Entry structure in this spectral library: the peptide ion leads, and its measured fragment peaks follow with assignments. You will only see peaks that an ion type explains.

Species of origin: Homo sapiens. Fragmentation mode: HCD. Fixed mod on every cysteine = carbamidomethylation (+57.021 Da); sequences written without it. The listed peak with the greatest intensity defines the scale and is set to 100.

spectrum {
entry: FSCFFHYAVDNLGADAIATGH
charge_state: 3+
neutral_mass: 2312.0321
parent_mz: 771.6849
#m/e	rel. int.	label
110.0716	34.5	Imm-H
120.0810	86.5	Imm-F
133.0431	14.2	Imm-C(cam)
136.0757	42.7	Imm-Y
143.1181	20.3	internal AV-CO
156.0770	46.4	y1
171.1128	18.0	internal AV
200.1399	15.4	internal NL-CO
207.1126	20.2	a2
213.0987	39.9	y2
228.1357	11.5	internal NL
230.0771	17.5	internal DN
230.1142	8.3	internal ATG
235.1075	41.5	b2
244.0932	16.8	internal GAD
314.1456	42.1	y3
385.1836	65.0	y4
498.2661	19.0	y5
569.3001	22.1	y6
684.3280	37.1	y7
755.3664	25.3	y8
812.3905	100.0	y9
826.3320	20.6	b6
1154.5251	8.0	y12
1274.5077	15.1	b10
1275.5082	19.8	b10 iso1
1388.5703	26.2	b11
1389.5712	26.9	b11 iso1
}
Chance of being right: 99%